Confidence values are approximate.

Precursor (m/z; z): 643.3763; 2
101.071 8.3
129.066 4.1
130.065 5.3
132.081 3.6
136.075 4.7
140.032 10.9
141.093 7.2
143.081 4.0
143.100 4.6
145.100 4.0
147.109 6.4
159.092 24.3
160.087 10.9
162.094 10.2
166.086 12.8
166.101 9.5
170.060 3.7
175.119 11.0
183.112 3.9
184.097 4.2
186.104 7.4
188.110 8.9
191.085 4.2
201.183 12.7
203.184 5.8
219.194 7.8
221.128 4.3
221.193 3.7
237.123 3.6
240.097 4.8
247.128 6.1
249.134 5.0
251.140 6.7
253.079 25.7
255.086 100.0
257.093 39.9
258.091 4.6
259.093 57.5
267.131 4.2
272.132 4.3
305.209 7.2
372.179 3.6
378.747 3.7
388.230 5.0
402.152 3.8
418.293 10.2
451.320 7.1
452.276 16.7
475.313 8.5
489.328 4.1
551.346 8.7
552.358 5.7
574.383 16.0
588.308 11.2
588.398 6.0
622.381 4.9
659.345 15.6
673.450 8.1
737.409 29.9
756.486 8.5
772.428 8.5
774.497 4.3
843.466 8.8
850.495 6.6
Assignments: b(3) 574.383, y(1) 166.086, b(1) 418.293, b(5)-H2O 756.486, b(2) 475.313, immonium Q 101.071, b(4) 673.450, cleaved tag 305.209, b(5) 774.497, y(2) 237.123
Peptide call: (+304.21)-LGVVTFQAF - 0.90
PTMs: an iTRAQ 8-plex tag on the N-terminus; Calculated mass: 1284.7385 Da; Precursor mass error: -0.3 ppm; Matched intensity: 13%; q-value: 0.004; Protein: Alpha-actinin-1 (ACTN1, P12814); Position in protein: 804-812; Species: Homo sapiens; Termini: one end was not made by the enzyme

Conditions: The sample under study is from Homo sapiens. Recorded for this sample: material: uterosacral ligament connective tissue. Proteolysis was carried out with trypsin. Recorded on Q Exactive.